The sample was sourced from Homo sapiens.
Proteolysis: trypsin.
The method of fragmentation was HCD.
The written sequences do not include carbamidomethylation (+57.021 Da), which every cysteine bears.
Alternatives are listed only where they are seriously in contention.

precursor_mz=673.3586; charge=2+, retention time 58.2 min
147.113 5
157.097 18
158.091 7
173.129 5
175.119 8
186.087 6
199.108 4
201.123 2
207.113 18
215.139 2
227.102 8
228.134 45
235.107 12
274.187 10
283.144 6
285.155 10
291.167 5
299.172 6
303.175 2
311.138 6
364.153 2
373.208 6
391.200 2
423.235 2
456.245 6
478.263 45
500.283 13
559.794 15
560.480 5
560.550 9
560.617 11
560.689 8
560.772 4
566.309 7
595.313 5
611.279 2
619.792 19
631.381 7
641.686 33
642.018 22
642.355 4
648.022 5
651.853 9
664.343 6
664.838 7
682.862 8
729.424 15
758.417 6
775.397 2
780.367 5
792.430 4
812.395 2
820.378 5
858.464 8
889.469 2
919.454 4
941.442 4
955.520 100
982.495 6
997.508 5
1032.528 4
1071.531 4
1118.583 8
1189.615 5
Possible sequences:
1. [Carbamyl]-LAYPETKPEVR (99%)
Mods: carbamylation on the N-terminus; Molecular formula: C60H96N16O19; Theoretical neutral mass: 1344.7038 Da; Mass error: -0.8 ppm; Explained intensity: 55%; Cleavages seen: 8 of 10; From protein: Ubiquitin-protein ligase E3C (UBE3C, Q15386); Position in protein: 559-569; Protein's organism: Homo sapiens; Precursor neutral mass: 1344.703 Da; Order not fixed by the main ion series: T6-K7, P8-E9
What each peak is:
147.113 5 ?
157.097 18 b(1)
158.091 7 y(1)-NH3
173.129 5 ?
175.119 8 y(1)
186.087 6 ?
199.108 4 int. PE-CO
201.123 2 ?
207.113 18 int. AY-CO
215.139 2 ?
227.102 8 int. PE
228.134 45 b(2)
235.107 12 int. AY
274.187 10 y(2)
283.144 6 ?
285.155 10 ?
291.167 5 ?
299.172 6 ?
303.175 2 ?
311.138 6 ?
364.153 2 ?
373.208 6 ?
391.200 2 b(3)
423.235 2 ?
456.245 6 int. PETK
478.263 45 y(8) 2+
500.283 13 y(4)
559.794 15 y(9) 2+
560.480 5 ?
560.550 9 ?
560.617 11 ?
560.689 8 ?
560.772 4 ?
566.309 7 ?
595.313 5 y(10) 2+
611.279 2 ?
619.792 19 ?
631.381 7 ?
641.686 33 ?
642.018 22 ?
642.355 4 ?
648.022 5 ?
651.853 9 ?
664.343 6 ?
664.838 7 ?
682.862 8 ?
729.424 15 y(6)
758.417 6 ?
775.397 2 ?
780.367 5 ?
792.430 4 ?
812.395 2 ?
820.378 5 ?
858.464 8 y(7)
889.469 2 ?
919.454 4 ?
941.442 4 ?
955.520 100 y(8)
982.495 6 ?
997.508 5 ?
1032.528 4 ?
1071.531 4 ?
1118.583 8 y(9)
1189.615 5 y(10)